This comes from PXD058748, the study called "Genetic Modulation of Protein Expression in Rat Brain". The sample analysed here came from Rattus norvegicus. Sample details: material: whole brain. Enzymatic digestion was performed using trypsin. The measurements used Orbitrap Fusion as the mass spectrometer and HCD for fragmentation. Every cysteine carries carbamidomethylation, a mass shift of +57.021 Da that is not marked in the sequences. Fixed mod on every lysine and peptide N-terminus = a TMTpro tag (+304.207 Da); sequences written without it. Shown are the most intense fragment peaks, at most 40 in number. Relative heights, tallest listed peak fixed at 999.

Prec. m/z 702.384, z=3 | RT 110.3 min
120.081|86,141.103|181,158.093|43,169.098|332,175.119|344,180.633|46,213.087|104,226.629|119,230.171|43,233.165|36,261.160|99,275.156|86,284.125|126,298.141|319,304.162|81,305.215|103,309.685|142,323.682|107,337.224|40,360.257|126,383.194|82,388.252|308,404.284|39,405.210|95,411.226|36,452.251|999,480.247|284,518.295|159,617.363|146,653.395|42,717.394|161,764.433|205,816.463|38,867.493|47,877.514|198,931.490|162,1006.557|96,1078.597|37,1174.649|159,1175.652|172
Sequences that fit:
- M[Oxidation]PPAVDPAELFVLTER, probability 99%
Mods: oxidation on M1
Formula: C89[13C]7H154N20[15N]2O28S
Bond coverage: 12 of 15
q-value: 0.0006
Labelled peaks:
120.081,imm(F)
141.103,int PA-CO
158.093,y1-NH3
169.098,int PA
175.119,y1
213.087,int DP
233.165,int LF-CO
261.160,int LF
284.125,int DPA
298.141,int PAE
304.162,y2
305.215,whole tag
383.194,int PAVD
405.210,y3
411.226,int PAEL
452.251,b1
480.247,int PPAVD
518.295,y4
617.363,y5
653.395,b4-CH4SO
717.394,b4
764.433,y6
816.463,b5
867.493,b6-CH4SO
877.514,y7
931.490,b6
1006.557,y8
1174.649,y10
1175.652,y10 iso1